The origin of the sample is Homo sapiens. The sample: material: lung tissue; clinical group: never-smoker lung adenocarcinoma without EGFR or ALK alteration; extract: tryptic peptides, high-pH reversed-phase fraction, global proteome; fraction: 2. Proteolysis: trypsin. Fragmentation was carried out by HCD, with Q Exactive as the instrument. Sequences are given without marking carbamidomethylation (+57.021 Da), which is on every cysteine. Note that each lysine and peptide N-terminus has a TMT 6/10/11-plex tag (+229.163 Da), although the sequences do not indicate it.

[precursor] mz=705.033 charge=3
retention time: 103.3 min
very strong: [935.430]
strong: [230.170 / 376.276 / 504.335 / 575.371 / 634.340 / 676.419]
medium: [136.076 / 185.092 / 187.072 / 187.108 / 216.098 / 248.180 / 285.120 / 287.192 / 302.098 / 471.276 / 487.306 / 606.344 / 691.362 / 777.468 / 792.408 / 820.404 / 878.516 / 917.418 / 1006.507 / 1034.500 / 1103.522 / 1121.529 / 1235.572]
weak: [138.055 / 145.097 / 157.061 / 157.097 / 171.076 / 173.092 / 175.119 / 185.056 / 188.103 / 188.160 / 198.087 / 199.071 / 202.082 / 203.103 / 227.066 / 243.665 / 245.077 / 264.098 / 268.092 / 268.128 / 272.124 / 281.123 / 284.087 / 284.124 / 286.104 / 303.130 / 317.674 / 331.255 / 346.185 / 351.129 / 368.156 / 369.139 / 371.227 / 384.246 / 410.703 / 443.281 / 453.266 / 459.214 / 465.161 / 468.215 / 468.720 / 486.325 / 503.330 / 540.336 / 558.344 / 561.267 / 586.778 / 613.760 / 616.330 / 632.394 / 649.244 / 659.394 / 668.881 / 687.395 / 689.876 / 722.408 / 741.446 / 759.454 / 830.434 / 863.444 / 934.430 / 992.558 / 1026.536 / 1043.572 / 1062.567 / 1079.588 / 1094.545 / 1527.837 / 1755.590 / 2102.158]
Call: GPSYGEDVSNTTTAQK
Probability correct: 99%
Other possibilities: none
Modified residues: only the fixed ones; Chemical formula: C84[13C]8H147N21[15N]2O33; Theoretical neutral mass: 2112.0741 Da; Matched intensity: 88%; From protein: Protein PML (PML, P29590); Protein positions: 461-476; Organism: Homo sapiens
Peak assignments:
imm(Y)	136.076
TA-CO internal	145.097
PS-CO internal	157.097
TA internal	173.092
PS internal	185.092
GE internal	187.072
VS internal	187.108
NT-CO internal	188.103
NT-H2O internal	198.087
SN internal	202.082
TT internal	203.103
NT internal	216.098
ED-H2O internal	227.066
intact tag	230.170
ED internal	245.077
GED-H2O internal	284.087
SNT-H2O internal	285.120
b1+	287.192
GED internal	302.098
SNT internal	303.130
y1+	376.276
b2+	384.246
a3+	443.281
b3-H2O+	453.266
YGED internal	465.161
b3+	471.276
y2-H2O+	486.325
y2-NH3+	487.306
y2+	504.335
y3-NH3+	558.344
y3+	575.371
a4+	606.344
b4-H2O+	616.330
b4+	634.340
PSYGED internal	649.244
y4-NH3+	659.394
y4+	676.419
b5+	691.362
y5-H2O+	759.454
y5+	777.468
a6+	792.408
b6+	820.404
y6+	878.516
b7-H2O+	917.418
b7+	935.430
y7+	992.558
a8+	1006.507
b8+	1034.500
y8-NH3+	1062.567
y8+	1079.588
b9-H2O+	1103.522
b9+	1121.529
b10+	1235.572